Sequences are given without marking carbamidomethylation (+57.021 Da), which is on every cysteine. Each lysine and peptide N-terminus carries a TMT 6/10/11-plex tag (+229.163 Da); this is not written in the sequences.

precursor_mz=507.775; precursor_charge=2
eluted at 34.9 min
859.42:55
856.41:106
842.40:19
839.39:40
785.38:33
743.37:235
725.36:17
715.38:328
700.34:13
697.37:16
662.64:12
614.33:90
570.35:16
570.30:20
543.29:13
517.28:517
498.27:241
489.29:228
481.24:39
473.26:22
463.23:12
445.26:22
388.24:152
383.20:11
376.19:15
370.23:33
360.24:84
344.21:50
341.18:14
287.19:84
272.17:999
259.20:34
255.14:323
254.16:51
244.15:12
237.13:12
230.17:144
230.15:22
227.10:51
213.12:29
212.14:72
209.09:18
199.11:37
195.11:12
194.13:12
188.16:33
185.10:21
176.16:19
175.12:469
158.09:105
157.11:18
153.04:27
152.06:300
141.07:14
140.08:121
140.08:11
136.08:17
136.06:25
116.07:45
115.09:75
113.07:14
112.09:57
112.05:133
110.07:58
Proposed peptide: GTEPEPR
Probability correct: 0.99
Modified residues: only the fixed ones; Molecular formula: C40[13C]4H72N11[15N]O15; Monoisotopic mass: 1013.5345 Da; Bond coverage: 6 of 6; Source protein: 3-mercaptopyruvate sulfurtransferase (MPST, P25325); Organism: Homo sapiens; Order not fixed by the main ion series: none
Fragment annotation: R-17 immonium 112.09 | y1-18 157.11 | y1-17 158.09 | y1 175.12 | int EP-28 199.11 | int EP-18 209.09 | int EP 227.10 | intact tag 230.17 | y2-18 254.16 | y2-17 255.14 | a1 259.20 | y2 272.17 | b1 287.19 | a2 360.24 | b2-18 370.23 | y3-18 383.20 | b2 388.24 | y4-17 481.24 | a3 489.29 | y4 498.27 | b3 517.28 | b4 614.33 | a5 715.38 | b5-18 725.36 | b5 743.37

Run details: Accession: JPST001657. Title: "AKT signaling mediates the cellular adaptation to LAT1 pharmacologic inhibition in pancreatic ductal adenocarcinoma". The sample is from Homo sapiens. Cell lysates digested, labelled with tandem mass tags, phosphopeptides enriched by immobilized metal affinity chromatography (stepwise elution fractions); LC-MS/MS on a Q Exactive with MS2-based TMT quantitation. Digestion: trypsin. Data acquired on Q Exactive.